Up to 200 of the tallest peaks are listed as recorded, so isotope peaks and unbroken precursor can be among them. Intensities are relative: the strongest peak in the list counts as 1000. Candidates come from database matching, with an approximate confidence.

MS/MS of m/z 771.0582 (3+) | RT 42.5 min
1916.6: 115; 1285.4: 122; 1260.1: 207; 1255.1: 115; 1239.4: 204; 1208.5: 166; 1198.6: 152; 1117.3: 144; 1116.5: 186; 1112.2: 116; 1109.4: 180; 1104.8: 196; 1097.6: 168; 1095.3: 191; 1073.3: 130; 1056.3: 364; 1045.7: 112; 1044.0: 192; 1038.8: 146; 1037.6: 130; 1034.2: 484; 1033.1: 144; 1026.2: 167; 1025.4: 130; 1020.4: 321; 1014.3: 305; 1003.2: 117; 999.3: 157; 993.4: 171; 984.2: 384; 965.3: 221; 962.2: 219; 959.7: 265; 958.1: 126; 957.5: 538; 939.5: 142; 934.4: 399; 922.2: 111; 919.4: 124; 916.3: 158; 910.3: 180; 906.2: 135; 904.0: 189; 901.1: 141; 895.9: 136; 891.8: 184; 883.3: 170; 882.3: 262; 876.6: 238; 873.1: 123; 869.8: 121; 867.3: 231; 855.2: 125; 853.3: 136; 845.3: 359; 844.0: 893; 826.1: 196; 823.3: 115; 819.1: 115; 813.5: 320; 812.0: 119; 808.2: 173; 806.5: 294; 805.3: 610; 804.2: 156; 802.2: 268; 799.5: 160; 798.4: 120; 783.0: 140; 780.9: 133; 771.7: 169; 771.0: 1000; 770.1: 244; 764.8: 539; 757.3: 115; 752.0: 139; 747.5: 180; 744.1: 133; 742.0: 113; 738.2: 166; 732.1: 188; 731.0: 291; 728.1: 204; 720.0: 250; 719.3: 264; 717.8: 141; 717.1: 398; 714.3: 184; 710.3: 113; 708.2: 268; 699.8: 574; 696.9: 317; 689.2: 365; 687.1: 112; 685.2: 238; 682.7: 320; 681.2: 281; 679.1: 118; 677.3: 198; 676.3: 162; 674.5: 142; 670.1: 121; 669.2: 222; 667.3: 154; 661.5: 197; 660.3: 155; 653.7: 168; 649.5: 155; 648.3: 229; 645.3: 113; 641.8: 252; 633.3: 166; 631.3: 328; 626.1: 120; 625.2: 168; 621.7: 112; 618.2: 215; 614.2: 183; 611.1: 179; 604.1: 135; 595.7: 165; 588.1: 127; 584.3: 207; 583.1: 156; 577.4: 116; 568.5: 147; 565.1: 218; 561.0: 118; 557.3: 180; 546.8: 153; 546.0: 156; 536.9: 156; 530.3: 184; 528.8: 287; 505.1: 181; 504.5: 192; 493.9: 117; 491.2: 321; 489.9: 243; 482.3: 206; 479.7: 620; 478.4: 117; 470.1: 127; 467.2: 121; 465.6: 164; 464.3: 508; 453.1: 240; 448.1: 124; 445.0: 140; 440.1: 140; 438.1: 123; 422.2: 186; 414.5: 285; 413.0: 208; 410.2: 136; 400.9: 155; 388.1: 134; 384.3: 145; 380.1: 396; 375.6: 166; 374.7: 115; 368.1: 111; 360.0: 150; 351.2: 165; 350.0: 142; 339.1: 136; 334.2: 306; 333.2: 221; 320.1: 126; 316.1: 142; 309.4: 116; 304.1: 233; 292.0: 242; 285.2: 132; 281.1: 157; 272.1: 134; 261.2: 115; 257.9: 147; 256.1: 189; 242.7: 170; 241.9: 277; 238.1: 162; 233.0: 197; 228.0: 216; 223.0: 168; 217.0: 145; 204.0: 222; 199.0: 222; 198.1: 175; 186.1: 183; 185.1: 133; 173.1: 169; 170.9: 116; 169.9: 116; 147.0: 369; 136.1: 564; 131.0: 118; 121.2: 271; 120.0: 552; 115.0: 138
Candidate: M[Oxidation]PPEMEIIVGTYEEVLLGFK
Chance of being right: 60%
Could also be: MPPEM[Oxidation]EIIVGTYEEVLLGFK, probability 35%
Localization is not certain.
Observed mass: 2310.153 Da
Interpreted peaks (first sequence):
147.0 → y1
351.2 → y3
464.3 → y4
577.4 → y5
676.3 → y6
805.3 → y7
934.4 → y8
1097.6 → y9
1198.6 → y10
1034.2 → y18(2+)
731.0 → b6
844.0 → b7
957.5 → b8
1056.3 → b9
557.3 → b10(2+)
689.2 → b12(2+)
453.1 → b4-H2O
217.0 → a2
764.8 → prec-H2O(3+)
120.0 → imm. F
136.1 → imm. Y

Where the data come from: Species listed for the study: Drosophila melanogaster and Homo sapiens. Sample conditions: strain: S2. The digestion used trypsin. Spectra from Orbitrap Fusion. Fragments were measured at unit resolution, so match them within 0.5 m/z.